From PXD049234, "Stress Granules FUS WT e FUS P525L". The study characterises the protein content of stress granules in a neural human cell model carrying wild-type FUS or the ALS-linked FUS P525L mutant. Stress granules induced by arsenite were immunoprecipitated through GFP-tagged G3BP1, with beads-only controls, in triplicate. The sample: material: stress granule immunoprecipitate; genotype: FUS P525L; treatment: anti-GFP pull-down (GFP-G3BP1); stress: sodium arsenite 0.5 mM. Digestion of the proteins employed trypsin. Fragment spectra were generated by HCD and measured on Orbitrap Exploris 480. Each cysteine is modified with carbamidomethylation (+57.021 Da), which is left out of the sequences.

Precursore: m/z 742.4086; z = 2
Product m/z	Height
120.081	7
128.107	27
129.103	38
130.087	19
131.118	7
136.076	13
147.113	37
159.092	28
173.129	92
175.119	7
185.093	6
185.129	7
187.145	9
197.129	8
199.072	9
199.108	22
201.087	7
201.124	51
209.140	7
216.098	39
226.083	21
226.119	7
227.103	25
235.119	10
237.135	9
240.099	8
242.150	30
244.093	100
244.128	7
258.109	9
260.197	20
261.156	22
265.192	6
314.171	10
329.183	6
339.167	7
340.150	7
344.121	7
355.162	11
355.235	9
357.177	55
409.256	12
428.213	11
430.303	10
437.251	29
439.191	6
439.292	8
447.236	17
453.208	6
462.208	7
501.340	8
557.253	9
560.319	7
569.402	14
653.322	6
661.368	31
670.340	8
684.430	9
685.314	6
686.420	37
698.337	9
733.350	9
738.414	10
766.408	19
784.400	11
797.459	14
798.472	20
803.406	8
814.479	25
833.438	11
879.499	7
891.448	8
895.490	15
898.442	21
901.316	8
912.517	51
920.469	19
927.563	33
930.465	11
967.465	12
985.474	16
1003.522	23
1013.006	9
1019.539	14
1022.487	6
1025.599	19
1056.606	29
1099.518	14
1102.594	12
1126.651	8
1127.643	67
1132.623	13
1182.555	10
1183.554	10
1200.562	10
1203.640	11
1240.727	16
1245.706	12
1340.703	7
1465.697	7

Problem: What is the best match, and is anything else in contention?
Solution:
* NEIAELQGQAAVLK (almost certain, 99%)

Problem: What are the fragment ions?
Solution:
129.103 → y1-18
130.087 → y1-17
147.113 → y1
216.098 → a2
226.083 → b2-18
242.150 → int(AAV)
244.093 → b2
260.197 → y2
314.171 → int(EIA)
329.183 → a3
339.167 → b3-18
340.150 → b3-17
355.235 → int(AAVL)
357.177 → b3
428.213 → b4
430.303 → y4
501.340 → y5
557.253 → b5
670.340 → b6
686.420 → y7
797.459 → y8-17
814.479 → y8
927.563 → y9
1056.606 → y10
1127.643 → y11
1240.727 → y12